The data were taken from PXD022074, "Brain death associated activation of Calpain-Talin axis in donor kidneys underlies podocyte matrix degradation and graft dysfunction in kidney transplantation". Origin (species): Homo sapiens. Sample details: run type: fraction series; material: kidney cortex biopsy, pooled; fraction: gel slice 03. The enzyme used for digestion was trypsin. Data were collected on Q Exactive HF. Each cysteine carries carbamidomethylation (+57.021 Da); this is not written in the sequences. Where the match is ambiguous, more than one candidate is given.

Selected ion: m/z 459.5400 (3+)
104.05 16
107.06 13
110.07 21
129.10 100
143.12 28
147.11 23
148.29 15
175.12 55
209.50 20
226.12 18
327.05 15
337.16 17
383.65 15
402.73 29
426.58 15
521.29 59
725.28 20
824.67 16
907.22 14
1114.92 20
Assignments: no assignments
What it could be: no peptide assigned
Neutral mass: 1375.598 Da